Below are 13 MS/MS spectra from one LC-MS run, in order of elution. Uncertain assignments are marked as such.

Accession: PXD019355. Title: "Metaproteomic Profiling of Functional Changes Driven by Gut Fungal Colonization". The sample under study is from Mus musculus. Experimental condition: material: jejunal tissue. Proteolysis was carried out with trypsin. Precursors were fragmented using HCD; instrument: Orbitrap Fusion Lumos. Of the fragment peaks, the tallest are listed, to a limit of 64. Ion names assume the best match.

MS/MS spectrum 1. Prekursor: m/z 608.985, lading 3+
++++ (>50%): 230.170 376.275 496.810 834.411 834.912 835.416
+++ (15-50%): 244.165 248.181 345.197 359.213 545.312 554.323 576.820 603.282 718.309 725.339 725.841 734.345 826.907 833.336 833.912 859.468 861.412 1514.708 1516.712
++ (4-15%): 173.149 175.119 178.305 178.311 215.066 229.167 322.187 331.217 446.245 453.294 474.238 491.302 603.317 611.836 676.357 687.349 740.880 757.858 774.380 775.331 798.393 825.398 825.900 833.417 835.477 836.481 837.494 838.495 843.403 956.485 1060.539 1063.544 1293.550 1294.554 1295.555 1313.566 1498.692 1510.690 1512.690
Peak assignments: 230.170 (intact tag), 345.197 (b1), 376.275 (y1), 446.245 (a2), 453.294 (y4++), 474.238 (b2), 491.302 (y2), 496.810 (y5++), 554.323 (y6++), 603.282 (b3), 611.836 (y7++), 676.357 (y8++), 718.309 (b4), 725.339 (b9++), 725.841 (b9++ M+1), 740.880 (y9++), 833.336 (b5)
Putative peptide: [+229.1629]-DEEDDSGK[+229.1629]DK[+229.1629] [firm]
Elemental formula: C67[13C]12H128N15[15N]3O30 | Protein: Heat shock protein HSP 90-beta (Hsp90ab1, P11499) | Location: 256-265

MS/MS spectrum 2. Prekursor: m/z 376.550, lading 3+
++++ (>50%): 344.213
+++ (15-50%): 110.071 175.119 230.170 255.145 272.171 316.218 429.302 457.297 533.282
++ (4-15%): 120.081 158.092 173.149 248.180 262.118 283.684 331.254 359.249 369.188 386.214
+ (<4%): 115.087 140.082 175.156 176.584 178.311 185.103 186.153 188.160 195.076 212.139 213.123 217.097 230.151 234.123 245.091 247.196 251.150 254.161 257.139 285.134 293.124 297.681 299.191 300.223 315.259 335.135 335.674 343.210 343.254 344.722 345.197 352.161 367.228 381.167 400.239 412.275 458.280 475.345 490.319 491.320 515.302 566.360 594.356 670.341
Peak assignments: 110.071 (imm H), 120.081 (imm F), 158.092 (y1-NH3), 175.119 (y1), 230.170 (intact tag), 234.123 (internal-FN-CO), 251.150 (internal-LH), 254.161 (y2-H2O), 255.145 (y2-NH3), 257.139 (internal-HF-CO), 262.118 (internal-FN), 272.171 (y2), 285.134 (internal-HF), 297.681 (b3++), 316.218 (a1), 335.674 (y5++), 344.213 (b1), 369.188 (y3-NH3), 386.214 (y3), 429.302 (a2), 457.297 (b2), 533.282 (y4), 566.360 (a3), 594.356 (b3), 670.341 (y5)
Putative peptide: [+229.1629]-NLHFNPR as its M+1 isotope [firm]
Elemental formula: C48[13C]4H80N15[15N]O12

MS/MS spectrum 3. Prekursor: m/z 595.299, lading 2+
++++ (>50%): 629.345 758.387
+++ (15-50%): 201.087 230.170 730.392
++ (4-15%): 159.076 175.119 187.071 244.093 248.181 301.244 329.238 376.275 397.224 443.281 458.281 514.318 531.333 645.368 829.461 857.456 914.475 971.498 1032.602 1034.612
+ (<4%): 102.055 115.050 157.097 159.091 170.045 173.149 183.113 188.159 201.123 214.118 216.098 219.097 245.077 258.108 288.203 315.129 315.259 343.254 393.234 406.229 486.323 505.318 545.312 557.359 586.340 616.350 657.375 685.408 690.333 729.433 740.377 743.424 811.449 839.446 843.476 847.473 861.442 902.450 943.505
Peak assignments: 102.055 (imm E), 115.050 (internal-GG), 157.097 (internal-VG), 159.076 (internal-AD-CO), 187.071 (internal-AD), 201.087 (y2-H2O), 214.118 (internal-VGG), 219.097 (y2), 230.170 (intact tag), 244.093 (internal-GGE), 245.077 (internal-DE), 258.108 (y3-H2O), 301.244 (a1), 315.129 (y4-H2O), 329.238 (b1), 443.281 (b2), 486.323 (a3), 514.318 (b3), 629.345 (b4), 730.392 (a5), 740.377 (b5-H2O), 758.387 (b5), 829.461 (a6), 839.446 (b6-H2O), 857.456 (b6), 914.475 (b7), 943.505 (a8), 971.498 (b8)
Putative peptide: [+229.1629]-VNADEVGGEA [firm]
Elemental formula: C46[13C]4H81N12[15N]O20

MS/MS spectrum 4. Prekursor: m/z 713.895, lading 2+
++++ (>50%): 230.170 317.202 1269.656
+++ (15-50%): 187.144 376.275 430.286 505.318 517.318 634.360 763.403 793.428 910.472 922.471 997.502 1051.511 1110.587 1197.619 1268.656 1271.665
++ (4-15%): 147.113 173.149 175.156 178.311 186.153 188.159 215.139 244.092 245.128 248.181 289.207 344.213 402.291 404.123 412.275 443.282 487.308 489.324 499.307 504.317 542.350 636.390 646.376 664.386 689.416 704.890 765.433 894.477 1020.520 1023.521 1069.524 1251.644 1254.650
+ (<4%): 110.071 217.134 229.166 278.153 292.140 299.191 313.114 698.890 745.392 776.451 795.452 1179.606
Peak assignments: 230.170 (intact tag), 289.207 (a1), 317.202 (b1), 376.275 (y1), 402.291 (a2), 412.275 (b2-H2O), 430.286 (b2), 487.308 (y2-H2O), 489.324 (a3), 499.307 (b3-H2O), 505.318 (y2), 517.318 (b3), 634.360 (y3), 636.390 (a4), 646.376 (b4-H2O), 664.386 (b4), 704.890 (parent-H2O++), 745.392 (y4-H2O), 763.403 (y4), 765.433 (a5), 793.428 (b5), 894.477 (a6), 910.472 (y5), 922.471 (b6), 997.502 (y6), 1023.521 (a7), 1051.511 (b7), 1110.587 (y7)
Putative peptide: [+229.1629]-SISFEEEK[+229.1629] [firm]
Elemental formula: C58[13C]8H105N11[15N]2O21 | Protein: Transmembrane 9 superfamily member 2 (Tm9sf2, P58021) | Location: 271-278

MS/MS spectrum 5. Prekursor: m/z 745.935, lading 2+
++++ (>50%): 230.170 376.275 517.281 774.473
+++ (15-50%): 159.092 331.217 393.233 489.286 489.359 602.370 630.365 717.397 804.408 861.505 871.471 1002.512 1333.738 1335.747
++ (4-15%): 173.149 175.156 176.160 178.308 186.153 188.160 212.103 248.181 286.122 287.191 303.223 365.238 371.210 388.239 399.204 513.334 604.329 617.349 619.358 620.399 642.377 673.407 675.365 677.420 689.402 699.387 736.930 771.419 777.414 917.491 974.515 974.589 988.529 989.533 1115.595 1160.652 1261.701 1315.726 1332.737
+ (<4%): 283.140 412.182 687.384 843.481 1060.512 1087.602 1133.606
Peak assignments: 230.170 (intact tag), 286.122 (internal-PGM), 303.223 (a1), 331.217 (b1), 376.275 (y1), 388.239 (b2), 399.204 (internal-PGMI), 489.286 (a3), 489.359 (y2), 517.281 (b3), 602.370 (a4), 620.399 (y3), 630.365 (b4), 677.420 (y4), 689.402 (a5), 699.387 (b5-H2O), 717.397 (b5), 736.930 (parent-H2O++), 774.473 (y5), 843.481 (a7), 861.505 (y6), 871.471 (b7), 974.515 (a8), 974.589 (y7), 1002.512 (b8), 1087.602 (a9), 1115.595 (b9), 1160.652 (y9)
Putative peptide: [+229.1629]-TGEISPGMIK[+229.1629] [firm]
Elemental formula: C60[13C]8H117N13[15N]2O19S | Protein: Triosephosphate isomerase (Tpi1, P17751) | Location: 76-85

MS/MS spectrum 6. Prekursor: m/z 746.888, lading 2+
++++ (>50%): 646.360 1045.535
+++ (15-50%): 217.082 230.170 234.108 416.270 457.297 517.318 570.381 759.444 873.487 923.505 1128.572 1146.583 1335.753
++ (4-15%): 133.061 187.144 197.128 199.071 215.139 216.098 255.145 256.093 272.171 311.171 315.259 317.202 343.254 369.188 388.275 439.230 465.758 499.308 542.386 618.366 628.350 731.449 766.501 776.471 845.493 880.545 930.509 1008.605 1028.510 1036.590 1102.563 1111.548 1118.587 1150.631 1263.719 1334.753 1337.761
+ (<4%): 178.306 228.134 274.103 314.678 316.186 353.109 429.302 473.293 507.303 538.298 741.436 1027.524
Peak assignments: 133.061 (y1), 187.144 (internal-TI-CO), 197.128 (internal-TI-H2O), 215.139 (internal-TI), 216.098 (y2-H2O), 217.082 (y2-NH3), 228.134 (internal-LN), 230.170 (intact tag), 234.108 (y2), 256.093 (internal-GDT-H2O), 274.103 (internal-GDT), 316.186 (internal-TIT), 317.202 (b1), 388.275 (a2), 416.270 (b2), 499.308 (b3-H2O), 517.318 (b3), 618.366 (a4), 628.350 (b4-H2O), 646.360 (b4), 731.449 (a5), 741.436 (b5-H2O), 759.444 (b5), 845.493 (a6), 873.487 (b6), 930.509 (b7), 1027.524 (b8-H2O), 1028.510 (b8-NH3), 1045.535 (b8), 1118.587 (a9), 1128.572 (b9-H2O), 1146.583 (b9)
Putative peptide: [+229.1629]-SVTELNGDTITN [firm]
Elemental formula: C59[13C]4H106N15[15N]O25 | Protein: Fatty acid-binding protein, liver (Fabp1, P12710) | Location: 100-111

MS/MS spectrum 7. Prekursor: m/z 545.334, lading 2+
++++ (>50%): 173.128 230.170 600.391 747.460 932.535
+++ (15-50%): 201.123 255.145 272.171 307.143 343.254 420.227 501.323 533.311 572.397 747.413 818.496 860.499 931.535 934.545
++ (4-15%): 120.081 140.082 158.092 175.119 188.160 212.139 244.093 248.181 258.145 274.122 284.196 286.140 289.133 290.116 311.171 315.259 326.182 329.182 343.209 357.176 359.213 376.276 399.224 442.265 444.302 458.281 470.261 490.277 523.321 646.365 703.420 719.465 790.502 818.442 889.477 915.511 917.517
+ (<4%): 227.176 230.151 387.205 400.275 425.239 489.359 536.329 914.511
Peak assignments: 120.081 (imm F), 158.092 (y1-NH3), 175.119 (y1), 230.170 (intact tag), 255.145 (y2-NH3), 258.145 (internal-TGV), 272.171 (y2), 315.259 (a1), 326.182 (y3-NH3), 343.209 (y3), 343.254 (b1), 444.302 (b2), 490.277 (y4), 501.323 (b3), 536.329 (parent-H2O++), 572.397 (a4), 600.391 (b4), 646.365 (y6), 719.465 (a5), 747.413 (y7), 747.460 (b5), 790.502 (a6), 818.496 (b6)
Putative peptide: [+229.1629]-LTGVFAPR [firm]
Elemental formula: C48[13C]4H85N12[15N]O12

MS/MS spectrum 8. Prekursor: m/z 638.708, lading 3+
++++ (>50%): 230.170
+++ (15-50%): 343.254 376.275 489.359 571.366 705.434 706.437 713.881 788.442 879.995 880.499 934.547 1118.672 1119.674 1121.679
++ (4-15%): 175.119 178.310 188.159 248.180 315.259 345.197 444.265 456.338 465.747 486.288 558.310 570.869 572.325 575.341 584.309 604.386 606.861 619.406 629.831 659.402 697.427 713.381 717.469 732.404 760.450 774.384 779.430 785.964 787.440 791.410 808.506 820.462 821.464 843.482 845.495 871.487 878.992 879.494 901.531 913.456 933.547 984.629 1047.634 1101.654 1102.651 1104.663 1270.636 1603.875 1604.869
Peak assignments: 230.170 (intact tag), 345.197 (b1), 376.275 (y1), 444.265 (b2), 465.747 (b6++), 489.359 (y2), 558.310 (b3), 570.869 (y8++), 604.386 (y3), 713.381 (b11++), 717.469 (y4), 774.384 (b5), 913.456 (b6-NH3), 984.629 (y7)
Putative peptide: [+229.1629]-DVNTDRPGLLDLK[+229.1629] [firm]
Elemental formula: C78[13C]8H146N20[15N]2O26 | Protein: Acyl-CoA-binding protein (Dbi, P31786) | Location: 39-51

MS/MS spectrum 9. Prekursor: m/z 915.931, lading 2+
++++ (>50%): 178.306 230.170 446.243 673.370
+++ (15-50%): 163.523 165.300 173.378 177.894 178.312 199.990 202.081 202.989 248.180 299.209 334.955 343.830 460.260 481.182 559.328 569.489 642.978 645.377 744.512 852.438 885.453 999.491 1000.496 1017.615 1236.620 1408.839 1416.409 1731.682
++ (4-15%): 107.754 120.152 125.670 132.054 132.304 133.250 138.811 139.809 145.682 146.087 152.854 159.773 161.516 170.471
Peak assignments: 230.170 (intact tag), 446.243 (b2), 559.328 (b3), 645.377 (a4), 673.370 (b4), 885.453 (b6), 999.491 (b7)
Putative peptide: [+229.1629]-TDLNPDNLQGGDDLD [fair]

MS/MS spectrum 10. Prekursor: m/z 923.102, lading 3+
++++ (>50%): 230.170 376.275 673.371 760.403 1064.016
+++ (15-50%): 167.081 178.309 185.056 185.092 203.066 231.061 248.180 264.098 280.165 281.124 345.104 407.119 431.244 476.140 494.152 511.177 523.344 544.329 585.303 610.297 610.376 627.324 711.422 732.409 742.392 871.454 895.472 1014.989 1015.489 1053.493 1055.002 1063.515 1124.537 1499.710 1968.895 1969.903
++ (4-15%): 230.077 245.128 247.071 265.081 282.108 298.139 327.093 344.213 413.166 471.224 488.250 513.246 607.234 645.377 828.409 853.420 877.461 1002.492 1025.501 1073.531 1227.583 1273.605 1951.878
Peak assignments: 203.066 (a2), 230.170 (intact tag), 231.061 (b2), 298.139 (internal-PEA), 327.093 (b3-H2O), 345.104 (b3), 376.275 (y1), 471.224 (internal-PPFE), 511.177 (b5-H2O), 523.344 (y2), 610.376 (y3), 627.324 (internal-PPFER), 711.422 (y4), 828.409 (y12++), 871.454 (y5), 1002.492 (y6), 1014.989 (y15++), 1015.489 (y15++ M+1), 1055.002 (y16-NH3++), 1063.515 (y16++), 1064.016 (y16++ M+1), 1073.531 (y7), 1273.605 (y9), 1499.710 (y11)
Putative peptide: DDNPSLPPFERPEAEAMC[+57.0215]TSFK[+229.1629] [firm]
Elemental formula: C117[13C]4H184N29[15N]O40S2 | Protein: Albumin (Alb, P07724) | Location: 131-152

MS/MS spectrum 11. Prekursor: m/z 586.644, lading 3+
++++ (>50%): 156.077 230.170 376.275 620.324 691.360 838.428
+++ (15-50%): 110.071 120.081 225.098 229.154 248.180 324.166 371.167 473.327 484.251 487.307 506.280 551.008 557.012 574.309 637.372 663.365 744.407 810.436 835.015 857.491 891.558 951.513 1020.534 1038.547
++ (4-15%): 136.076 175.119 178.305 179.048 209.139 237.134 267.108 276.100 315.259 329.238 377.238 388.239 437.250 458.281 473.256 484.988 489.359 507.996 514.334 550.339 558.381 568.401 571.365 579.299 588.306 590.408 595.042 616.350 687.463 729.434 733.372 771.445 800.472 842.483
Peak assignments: 110.071 (imm H), 120.081 (imm F), 156.077 (y1), 209.139 (internal-HV-CO), 225.098 (internal-SH), 230.170 (intact tag), 237.134 (internal-HV), 267.108 (y2-NH3), 324.166 (internal-SHV), 371.167 (y3), 377.238 (b1), 437.250 (internal-LSHV), 484.251 (y4), 506.280 (b2), 579.299 (b8-H2O++), 588.306 (b8++), 620.324 (b3), 663.365 (a4), 691.360 (b4), 810.436 (a5), 838.428 (b5), 951.513 (b6), 1020.534 (b7-H2O), 1038.547 (b7)
Putative peptide: [+229.1629]-FENAFLSHVISQH [firm]
Elemental formula: C78[13C]4H121N20[15N]O22 | Protein: ATP synthase F(1) complex subunit alpha, mitochondrial (Atp5f1a, Q03265) | Location: 507-519

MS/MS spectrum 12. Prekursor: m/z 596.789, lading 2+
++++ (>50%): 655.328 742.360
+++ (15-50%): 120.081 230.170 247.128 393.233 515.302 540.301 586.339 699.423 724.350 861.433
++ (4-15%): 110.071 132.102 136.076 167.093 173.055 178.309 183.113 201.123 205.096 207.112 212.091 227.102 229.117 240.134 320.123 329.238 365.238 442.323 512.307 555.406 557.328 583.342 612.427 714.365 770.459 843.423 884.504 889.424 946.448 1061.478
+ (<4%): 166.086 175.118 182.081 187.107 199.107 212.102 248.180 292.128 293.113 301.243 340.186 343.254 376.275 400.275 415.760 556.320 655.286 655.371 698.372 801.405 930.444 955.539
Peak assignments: 120.081 (imm F), 132.102 (y1), 136.076 (imm Y), 173.055 (internal-GD), 205.096 (internal-FG), 229.117 (y2-H2O), 230.170 (intact tag), 247.128 (y2), 292.128 (internal-SFG), 320.123 (internal-FGD), 365.238 (a1), 393.233 (b1), 512.307 (a2), 540.301 (b2), 655.328 (b3), 714.365 (a4), 724.350 (b4-H2O), 742.360 (b4), 861.433 (a5), 889.424 (b5), 946.448 (b6), 1061.478 (b7)
Putative peptide: [+229.1629]-YFDSFGDL [firm]
Elemental formula: C54[13C]4H78N9[15N]O17

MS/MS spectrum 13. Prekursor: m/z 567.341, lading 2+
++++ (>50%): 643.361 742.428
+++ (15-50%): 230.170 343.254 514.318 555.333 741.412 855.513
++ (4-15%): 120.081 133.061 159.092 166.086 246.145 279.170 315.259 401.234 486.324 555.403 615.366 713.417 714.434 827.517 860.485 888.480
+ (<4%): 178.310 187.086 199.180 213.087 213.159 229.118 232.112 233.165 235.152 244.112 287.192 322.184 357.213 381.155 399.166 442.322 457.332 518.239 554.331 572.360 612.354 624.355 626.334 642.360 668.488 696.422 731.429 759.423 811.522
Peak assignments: 120.081 (imm F), 166.086 (y1), 213.159 (internal-VL), 229.118 (internal-EV), 230.170 (intact tag), 279.170 (y2), 287.192 (b1), 401.234 (b2), 486.324 (a3), 514.318 (b3), 615.366 (a4), 626.334 (b4-NH3), 643.361 (b4), 714.434 (a5), 742.428 (b5), 827.517 (a6), 855.513 (b6)
Putative peptide: [+229.1629]-GNLEVLLF [firm]
Elemental formula: C51[13C]4H89N10[15N]O14